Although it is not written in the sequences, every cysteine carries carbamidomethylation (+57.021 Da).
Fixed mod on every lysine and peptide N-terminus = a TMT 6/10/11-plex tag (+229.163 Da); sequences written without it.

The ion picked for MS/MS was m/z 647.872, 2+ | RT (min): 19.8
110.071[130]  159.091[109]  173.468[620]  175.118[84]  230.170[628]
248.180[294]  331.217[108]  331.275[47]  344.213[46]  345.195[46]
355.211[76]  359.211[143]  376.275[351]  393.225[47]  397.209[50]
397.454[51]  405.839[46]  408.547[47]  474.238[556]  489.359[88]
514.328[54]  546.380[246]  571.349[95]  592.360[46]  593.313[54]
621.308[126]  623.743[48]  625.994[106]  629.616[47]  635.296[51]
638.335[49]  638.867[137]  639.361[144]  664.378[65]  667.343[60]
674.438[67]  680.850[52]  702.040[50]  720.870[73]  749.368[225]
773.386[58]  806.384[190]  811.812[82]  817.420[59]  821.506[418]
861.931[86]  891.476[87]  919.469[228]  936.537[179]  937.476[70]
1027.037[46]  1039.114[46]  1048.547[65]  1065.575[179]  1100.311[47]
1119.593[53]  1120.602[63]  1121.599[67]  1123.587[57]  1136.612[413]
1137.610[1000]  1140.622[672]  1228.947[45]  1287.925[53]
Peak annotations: 376.275: y1+ +K; 489.359: y2+ +L; 546.380: y3+ +G; 674.438: y4+ +Q; 821.506: y5+ +F; 936.537: y6+ +D; 359.211: b1+ +E; 474.238: b2+ +D; 621.308: b3+ +F; 749.368: b4+ +Q; 806.384: b5+ +G; 919.469: b6+ +L; 331.217: a1+; 593.313: a3+; 891.476: a6+; 638.867: p-H2O++; 639.361: p-NH3++; 230.170: cleaved tag
Plausible peptides:
1. EDFQGLK (confidence 99%)
Molecular formula: C53[13C]8H97N11[15N]2O17 | Monoisotopic mass: 1293.7334 Da | Source protein: Dienelactone hydrolase domain-containing protein (CTHT_0051420, G0SDD7) | Protein positions: 259-265 | Stretches of unproven order: none

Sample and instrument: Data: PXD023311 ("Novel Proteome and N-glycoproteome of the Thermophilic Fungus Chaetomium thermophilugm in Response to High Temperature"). The sample under study is from Thermochaetoides thermophila. The sample: strain: CGMCC 3.17990; material: mycelium; medium: CCM medium; time: 3 days growth; temperature: 30, 50 and 55 °C mixed in one TMT set; fraction: 13. Cleaved with trypsin. Spectra from Q Exactive Plus, fragmentation method HCD.